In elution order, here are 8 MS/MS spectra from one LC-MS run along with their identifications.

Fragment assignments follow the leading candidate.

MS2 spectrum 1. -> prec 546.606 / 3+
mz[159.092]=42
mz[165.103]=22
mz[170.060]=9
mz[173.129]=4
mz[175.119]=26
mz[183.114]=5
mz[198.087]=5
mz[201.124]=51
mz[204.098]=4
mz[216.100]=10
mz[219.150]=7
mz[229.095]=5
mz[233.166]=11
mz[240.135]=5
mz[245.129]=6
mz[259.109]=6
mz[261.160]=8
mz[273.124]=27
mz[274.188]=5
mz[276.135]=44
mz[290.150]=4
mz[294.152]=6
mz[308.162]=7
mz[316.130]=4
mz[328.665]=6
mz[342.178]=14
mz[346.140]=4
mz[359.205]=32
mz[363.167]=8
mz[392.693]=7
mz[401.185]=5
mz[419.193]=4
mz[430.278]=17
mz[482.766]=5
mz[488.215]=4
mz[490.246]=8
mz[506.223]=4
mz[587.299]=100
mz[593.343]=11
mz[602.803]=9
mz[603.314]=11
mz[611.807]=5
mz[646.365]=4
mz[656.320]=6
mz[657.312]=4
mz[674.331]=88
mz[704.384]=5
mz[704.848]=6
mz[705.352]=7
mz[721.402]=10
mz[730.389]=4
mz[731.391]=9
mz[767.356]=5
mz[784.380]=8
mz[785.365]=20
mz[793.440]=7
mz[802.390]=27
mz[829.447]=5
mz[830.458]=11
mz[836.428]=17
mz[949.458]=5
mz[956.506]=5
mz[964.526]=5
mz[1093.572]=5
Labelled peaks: 175.119 is y1+, 274.188 is y2+, 430.278 is y4+, 593.343 is y5+, 721.402 is y6+, 836.428 is y7+, 964.526 is y8+, 482.766 is y8++, 1093.572 is y9+, 611.807 is y10++, 704.848 is y11++, 602.803 is y10-H2O++, 201.124 is a2+, 159.092 is W immonium, 705.352 is y11++ M+1
Candidates:
1) DLWEEKDQYGVVR picked at isotope +1	confident
Modifications: none | Formula: C73H109N19O24 | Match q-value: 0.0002 | Source protein: 4-hydroxyphenylpyruvate dioxygenase (A0A8R2G765) | Location: 120-132 | Stretches of unproven order: D1-L2, G10-V11

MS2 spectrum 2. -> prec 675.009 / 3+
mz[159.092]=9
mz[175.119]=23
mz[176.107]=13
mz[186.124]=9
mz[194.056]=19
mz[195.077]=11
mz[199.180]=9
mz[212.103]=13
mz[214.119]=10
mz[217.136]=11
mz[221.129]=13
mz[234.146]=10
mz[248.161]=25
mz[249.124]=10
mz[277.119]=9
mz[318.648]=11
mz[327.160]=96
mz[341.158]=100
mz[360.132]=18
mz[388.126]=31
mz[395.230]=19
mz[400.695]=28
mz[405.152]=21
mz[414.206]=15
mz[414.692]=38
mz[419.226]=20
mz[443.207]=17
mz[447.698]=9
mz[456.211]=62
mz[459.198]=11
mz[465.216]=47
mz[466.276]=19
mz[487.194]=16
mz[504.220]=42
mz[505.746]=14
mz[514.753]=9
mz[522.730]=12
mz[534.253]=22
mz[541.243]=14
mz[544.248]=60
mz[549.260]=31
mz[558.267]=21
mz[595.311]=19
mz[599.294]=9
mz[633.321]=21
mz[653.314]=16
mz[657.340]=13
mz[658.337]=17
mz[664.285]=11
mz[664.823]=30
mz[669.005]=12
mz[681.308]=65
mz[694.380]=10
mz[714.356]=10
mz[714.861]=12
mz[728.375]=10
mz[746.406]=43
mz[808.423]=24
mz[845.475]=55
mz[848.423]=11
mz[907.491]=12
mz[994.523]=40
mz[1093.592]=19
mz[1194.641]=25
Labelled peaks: 248.161 is y2+, 395.230 is y3+, 595.311 is y5+, 694.380 is y6+, 808.423 is y7+, 907.491 is y8+, 994.523 is y9+, 1093.592 is y10+, 1194.641 is y11+, 544.248 is b5+, 681.308 is b6+, 341.158 is b6++, 414.692 is b7++, 465.216 is b8++, 514.753 is b9++, 558.267 is b10++, 664.823 is b12++, 714.356 is b13++, 664.285 is b6-NH3+, 456.211 is b8-H2O++, 505.746 is b9-H2O++, 549.260 is b10-H2O++, 653.314 is a6+, 669.005 is precursor-NH3+++, 186.124 is internal VN-CO, 214.119 is internal VN, 221.129 is internal FT-CO, 249.124 is internal FT, 714.861 is b13++ M+1
Candidates:
1) ARDSNHFTVSVNVEAFTK picked at isotope +1	confident
Modifications: none | Formula: C88H136N26O29 | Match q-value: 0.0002 | Stretches of unproven order: A1-N5, E14-A15, T17-K18

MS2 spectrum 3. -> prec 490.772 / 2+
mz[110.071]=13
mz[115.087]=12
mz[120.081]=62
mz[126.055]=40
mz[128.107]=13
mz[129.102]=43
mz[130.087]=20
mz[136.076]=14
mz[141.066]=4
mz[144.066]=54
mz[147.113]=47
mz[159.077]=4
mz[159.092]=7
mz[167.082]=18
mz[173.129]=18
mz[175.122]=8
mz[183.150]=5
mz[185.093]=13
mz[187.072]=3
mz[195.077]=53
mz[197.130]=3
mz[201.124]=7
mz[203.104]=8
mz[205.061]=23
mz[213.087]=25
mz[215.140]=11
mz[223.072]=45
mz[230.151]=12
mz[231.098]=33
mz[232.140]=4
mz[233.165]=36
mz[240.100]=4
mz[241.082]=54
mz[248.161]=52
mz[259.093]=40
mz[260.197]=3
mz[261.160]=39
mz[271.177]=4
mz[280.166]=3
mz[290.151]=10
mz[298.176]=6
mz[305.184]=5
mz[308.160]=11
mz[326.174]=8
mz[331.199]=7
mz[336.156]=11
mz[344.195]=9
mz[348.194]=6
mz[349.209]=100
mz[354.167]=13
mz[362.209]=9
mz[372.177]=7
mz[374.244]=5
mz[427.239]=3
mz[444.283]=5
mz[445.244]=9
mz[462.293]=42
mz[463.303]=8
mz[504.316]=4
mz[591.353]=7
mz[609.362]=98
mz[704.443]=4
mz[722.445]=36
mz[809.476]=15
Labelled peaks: 147.113 is y1+, 248.161 is y2+, 349.209 is y3+, 462.293 is y4+, 609.362 is y5+, 305.184 is y5++, 722.445 is y6+, 809.476 is y7+, 259.093 is b2+, 372.177 is b3+, 129.102 is y1-H2O+, 130.087 is y1-NH3+, 230.151 is y2-H2O+, 331.199 is y3-H2O+, 444.283 is y4-H2O+, 591.353 is y5-H2O+, 241.082 is b2-H2O+, 354.167 is b3-H2O+, 144.066 is a1+, 231.098 is a2+, 173.129 is internal SI-CO, 185.093 is internal TT-H2O, 197.130 is internal IT-H2O, 201.124 is internal SI, 203.104 is internal TT, 215.140 is internal IT, 233.165 is internal IF-CO, 261.160 is internal IF, 344.195 is internal FIT-H2O, 348.194 is internal SIF, 362.209 is internal FIT, 374.244 is internal IFI, 120.081 is F immonium
Candidates:
1) [+42.0106]-ESIFITTK	fairly confident
Modifications: acetylation on the N-terminus | Formula: C45H73N9O15 | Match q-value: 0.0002 | Stretches of unproven order: none

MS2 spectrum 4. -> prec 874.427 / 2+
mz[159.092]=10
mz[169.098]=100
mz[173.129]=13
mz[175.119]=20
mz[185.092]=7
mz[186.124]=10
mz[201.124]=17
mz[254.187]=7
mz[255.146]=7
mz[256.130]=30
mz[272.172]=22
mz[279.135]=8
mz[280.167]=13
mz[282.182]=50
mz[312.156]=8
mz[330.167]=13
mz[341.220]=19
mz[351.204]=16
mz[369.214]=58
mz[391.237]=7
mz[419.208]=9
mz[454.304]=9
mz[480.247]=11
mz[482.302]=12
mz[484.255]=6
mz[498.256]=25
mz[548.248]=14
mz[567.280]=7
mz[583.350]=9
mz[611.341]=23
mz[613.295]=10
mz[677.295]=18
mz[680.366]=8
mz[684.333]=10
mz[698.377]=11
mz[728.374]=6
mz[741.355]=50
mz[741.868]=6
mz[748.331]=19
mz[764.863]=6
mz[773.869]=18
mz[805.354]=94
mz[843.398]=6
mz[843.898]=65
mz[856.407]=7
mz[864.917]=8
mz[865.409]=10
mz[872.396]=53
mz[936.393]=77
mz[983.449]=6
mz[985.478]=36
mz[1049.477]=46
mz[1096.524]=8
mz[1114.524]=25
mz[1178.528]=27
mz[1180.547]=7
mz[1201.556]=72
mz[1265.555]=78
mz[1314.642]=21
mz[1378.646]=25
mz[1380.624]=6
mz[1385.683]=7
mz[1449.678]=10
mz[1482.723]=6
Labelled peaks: 175.119 is y1+, 272.172 is y2+, 419.208 is y3+, 548.248 is y4+, 677.295 is y5+, 748.331 is y6+, 805.354 is y7+, 936.393 is y8+, 1049.477 is y9+, 1178.528 is y10+, 1265.555 is y11+, 1378.646 is y12+, 1449.678 is y13+, 773.869 is y14++, 201.124 is b2+, 369.214 is b4+, 482.302 is b5+, 698.377 is b7+, 255.146 is y2-NH3+, 484.255 is y4-CH4SO+, 613.295 is y5-CH4SO+, 684.333 is y6-CH4SO+, 741.355 is y7-CH4SO+, 872.396 is y8-CH4SO+, 985.478 is y9-CH4SO+, 1114.524 is y10-CH4SO+, 1201.556 is y11-CH4SO+, 1314.642 is y12-CH4SO+, 1385.683 is y13-CH4SO+, 1482.723 is y14-CH4SO+, 741.868 is y14-CH4SO++, 764.863 is y14-H2O++, 280.167 is b3-H2O+, 351.204 is b4-H2O+, 680.366 is b7-H2O+, 173.129 is a2+, 341.220 is a4+, 454.304 is a5+, 864.917 is precursor-H2O++, 865.409 is precursor-NH3++, 169.098 is internal PA, 185.092 is internal SP, 256.130 is internal SPA, 282.182 is internal PAL, 312.156 is internal LSE-H2O, 330.167 is internal LSE, 498.256 is internal PALSE, 611.341 is internal PALSEL
Candidates:
1) LSPALSELMGAEEM[+15.9949]PR picked at isotope +1	confident
Modifications: oxidation on M14 | Formula: C73H123N19O26S2 | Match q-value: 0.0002 | Stretches of unproven order: L1-S2

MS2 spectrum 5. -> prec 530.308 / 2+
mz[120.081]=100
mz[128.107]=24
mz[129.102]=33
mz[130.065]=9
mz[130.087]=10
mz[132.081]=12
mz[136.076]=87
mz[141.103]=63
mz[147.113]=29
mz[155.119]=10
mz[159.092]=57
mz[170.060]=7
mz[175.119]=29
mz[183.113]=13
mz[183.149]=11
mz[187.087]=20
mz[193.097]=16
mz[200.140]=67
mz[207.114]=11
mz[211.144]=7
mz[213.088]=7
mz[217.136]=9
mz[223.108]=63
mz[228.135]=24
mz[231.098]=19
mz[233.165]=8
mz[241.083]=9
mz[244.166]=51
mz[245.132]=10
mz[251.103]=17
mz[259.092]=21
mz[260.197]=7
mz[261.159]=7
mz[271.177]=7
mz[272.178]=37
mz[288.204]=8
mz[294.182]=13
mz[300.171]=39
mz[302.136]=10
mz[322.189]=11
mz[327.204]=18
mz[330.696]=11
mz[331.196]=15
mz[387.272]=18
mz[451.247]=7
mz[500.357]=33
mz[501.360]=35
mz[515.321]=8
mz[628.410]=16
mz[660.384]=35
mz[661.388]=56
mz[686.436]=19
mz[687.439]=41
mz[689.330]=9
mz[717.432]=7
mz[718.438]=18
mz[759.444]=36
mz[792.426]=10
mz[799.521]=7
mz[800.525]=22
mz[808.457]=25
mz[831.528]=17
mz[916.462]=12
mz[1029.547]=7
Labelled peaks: 147.113 is y1+, 244.166 is y2+, 515.321 is y5+, 628.410 is y6+, 759.444 is y7+, 300.171 is b2+, 129.102 is y1-H2O+, 130.087 is y1-NH3+, 272.178 is a2+, 159.092 is W immonium
Candidates:
1) LWMLASLPK picked at isotope +1	confident
Modifications: none | Formula: C51H83N11O11S | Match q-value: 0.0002 | Stretches of unproven order: L1-W2, A5-L7

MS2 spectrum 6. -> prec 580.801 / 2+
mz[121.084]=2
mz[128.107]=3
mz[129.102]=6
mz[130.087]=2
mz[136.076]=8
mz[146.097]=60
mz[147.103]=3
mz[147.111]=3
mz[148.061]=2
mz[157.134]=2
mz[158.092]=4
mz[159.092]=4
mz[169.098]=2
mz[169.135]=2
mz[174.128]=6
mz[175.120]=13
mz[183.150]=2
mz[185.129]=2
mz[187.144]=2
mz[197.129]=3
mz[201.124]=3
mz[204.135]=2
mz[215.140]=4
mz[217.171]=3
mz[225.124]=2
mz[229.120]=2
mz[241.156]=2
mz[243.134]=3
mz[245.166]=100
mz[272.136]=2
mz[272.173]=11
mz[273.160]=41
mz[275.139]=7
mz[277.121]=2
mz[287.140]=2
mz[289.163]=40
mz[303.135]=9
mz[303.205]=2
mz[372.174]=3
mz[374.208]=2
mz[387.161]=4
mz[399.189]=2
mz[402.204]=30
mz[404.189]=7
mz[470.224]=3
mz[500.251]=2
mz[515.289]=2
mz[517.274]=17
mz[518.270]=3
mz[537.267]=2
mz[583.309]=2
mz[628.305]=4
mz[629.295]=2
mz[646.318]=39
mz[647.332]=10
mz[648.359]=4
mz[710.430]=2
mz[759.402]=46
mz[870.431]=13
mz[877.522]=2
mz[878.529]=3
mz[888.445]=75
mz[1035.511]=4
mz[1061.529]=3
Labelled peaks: 175.120 is y1+, 289.163 is y3+, 404.189 is y4+, 517.274 is y5+, 646.318 is y6+, 759.402 is y7+, 888.445 is y8+, 1035.511 is y9+, 273.160 is b2+, 402.204 is b3+, 515.289 is b4+, 158.092 is y1-NH3+, 272.136 is y3-NH3+, 387.161 is y4-NH3+, 500.251 is y5-NH3+, 628.305 is y6-H2O+, 629.295 is y6-NH3+, 870.431 is y8-H2O+, 245.166 is a2+, 374.208 is a3+, 201.124 is internal ID-CO, 215.140 is internal EI-CO, 225.124 is internal EI-H2O, 229.120 is internal ID, 243.134 is internal EI, 277.121 is internal FE, 372.174 is internal EIE
Candidates:
1) [+26.0157]-VFEIEIDGGR	fairly confident
Modifications: an acetaldehyde adduct on the N-terminus | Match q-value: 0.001 | Stretches of unproven order: none

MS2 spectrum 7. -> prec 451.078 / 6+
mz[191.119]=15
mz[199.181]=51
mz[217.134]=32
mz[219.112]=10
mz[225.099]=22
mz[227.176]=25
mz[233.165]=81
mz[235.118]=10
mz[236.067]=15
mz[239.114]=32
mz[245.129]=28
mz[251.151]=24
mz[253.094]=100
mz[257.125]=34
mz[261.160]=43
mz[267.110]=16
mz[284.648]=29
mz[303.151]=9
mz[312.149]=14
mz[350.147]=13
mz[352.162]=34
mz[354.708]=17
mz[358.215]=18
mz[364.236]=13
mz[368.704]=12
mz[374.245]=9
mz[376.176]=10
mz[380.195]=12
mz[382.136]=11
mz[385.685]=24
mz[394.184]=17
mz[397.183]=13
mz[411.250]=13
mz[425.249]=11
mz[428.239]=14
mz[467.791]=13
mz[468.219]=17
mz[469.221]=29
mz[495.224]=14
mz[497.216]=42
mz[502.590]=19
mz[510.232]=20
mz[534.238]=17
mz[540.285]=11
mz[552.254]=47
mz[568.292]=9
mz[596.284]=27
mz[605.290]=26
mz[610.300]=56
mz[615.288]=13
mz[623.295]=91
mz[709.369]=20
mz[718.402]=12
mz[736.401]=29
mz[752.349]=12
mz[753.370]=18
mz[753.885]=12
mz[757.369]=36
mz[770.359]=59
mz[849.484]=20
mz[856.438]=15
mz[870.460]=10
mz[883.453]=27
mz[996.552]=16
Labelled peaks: 257.125 is y2+, 394.184 is y3+, 552.254 is y5+, 623.295 is y6+, 312.149 is y6++, 770.359 is y7+, 385.685 is y7++, 883.453 is y8+, 502.590 is y13+++, 540.285 is y14+++, 352.162 is b3+, 596.284 is b5+, 709.369 is b6+, 856.438 is b7+, 239.114 is y2-H2O+, 376.176 is y3-H2O+, 534.238 is y5-H2O+, 752.349 is y7-H2O+, 568.292 is a5+, 350.147 is internal DHP, 358.215 is internal PFL, 364.236 is internal ILH, 374.245 is internal LFL, 380.195 is internal LHE, 382.136 is internal HED, 397.183 is internal GTHT, 495.224 is internal LHED, 497.216 is internal DHPF, 510.232 is internal HEDK
Candidates:
1) VDHPFLFLILHEDKILFAGTHTH picked at isotope +1	confident
Modifications: none | Formula: C129H190N32O32 | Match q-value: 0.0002 | Source protein: Chymotrypsin inhibitor CI-8A (Q967V9) | Location: 373-395 | Stretches of unproven order: V1-H3, P4-F5, H11-I15, G19-T20, T22-H23

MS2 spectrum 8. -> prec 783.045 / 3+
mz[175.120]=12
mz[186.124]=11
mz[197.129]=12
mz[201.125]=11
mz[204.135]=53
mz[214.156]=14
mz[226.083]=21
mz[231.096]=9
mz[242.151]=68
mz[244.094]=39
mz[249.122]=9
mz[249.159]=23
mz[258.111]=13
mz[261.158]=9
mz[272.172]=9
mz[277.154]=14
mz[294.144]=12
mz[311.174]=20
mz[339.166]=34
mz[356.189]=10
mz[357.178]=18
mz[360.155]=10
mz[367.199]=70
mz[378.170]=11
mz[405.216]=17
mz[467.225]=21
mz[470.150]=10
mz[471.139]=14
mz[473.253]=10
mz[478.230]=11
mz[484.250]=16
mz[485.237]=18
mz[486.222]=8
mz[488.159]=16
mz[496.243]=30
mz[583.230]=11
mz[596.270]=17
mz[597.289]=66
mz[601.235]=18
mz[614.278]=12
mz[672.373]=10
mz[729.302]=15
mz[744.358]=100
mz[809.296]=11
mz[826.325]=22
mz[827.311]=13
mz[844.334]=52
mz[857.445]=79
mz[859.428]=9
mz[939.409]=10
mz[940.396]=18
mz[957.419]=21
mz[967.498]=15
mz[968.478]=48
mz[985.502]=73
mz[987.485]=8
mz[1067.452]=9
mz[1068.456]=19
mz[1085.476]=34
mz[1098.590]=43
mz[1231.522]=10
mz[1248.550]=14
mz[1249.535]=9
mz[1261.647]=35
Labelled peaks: 204.135 is y2+, 367.199 is y3+, 496.243 is y4+, 597.289 is y5+, 744.358 is y6+, 857.445 is y7+, 985.502 is y8+, 1098.590 is y9+, 1261.647 is y10+, 244.094 is b2+, 357.178 is b3+, 485.237 is b4+, 614.278 is b5+, 729.302 is b6+, 844.334 is b7+, 957.419 is b8+, 1085.476 is b9+, 1248.550 is b10+, 186.124 is y2-H2O+, 478.230 is y4-H2O+, 967.498 is y8-H2O+, 968.478 is y8-NH3+, 484.250 is y8-H2O++, 226.083 is b2-H2O+, 339.166 is b3-H2O+, 467.225 is b4-H2O+, 596.270 is b5-H2O+, 826.325 is b7-H2O+, 827.311 is b7-NH3+, 939.409 is b8-H2O+, 940.396 is b8-NH3+, 1068.456 is b9-NH3+, 1231.522 is b10-NH3+, 214.156 is internal LQ-CO, 242.151 is internal LQ, 249.122 is internal FT, 249.159 is internal YL-CO, 258.111 is internal QE, 261.158 is internal LF, 277.154 is internal YL, 360.155 is internal FTE-H2O, 378.170 is internal FTE, 405.216 is internal LQY, 486.222 is internal LQED
Candidates:
1) ENLQEDDLQYLQLFTEYGK picked at isotope +1	confident
Modifications: none | Formula: C105H156N24O37 | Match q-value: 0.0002 | Source protein: GB1/RHD3-type G domain-containing protein (101737960, A0A8R2ANI8) | Location: 157-175 | Stretches of unproven order: E1-N2, G18-K19

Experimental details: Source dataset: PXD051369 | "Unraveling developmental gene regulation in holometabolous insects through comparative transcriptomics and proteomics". The sample was sourced from Bombyx mori. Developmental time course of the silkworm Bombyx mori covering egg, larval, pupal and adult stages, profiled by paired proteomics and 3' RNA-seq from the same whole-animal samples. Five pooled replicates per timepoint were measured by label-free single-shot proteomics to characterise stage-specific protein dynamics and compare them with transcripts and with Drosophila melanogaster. Recorded for this sample: material: whole animal; time: pupa, day 3 post-pupation; stage: pupa. Enzymatic digestion was performed using trypsin. MS2 spectra: HCD, acquired on Orbitrap Exploris 480.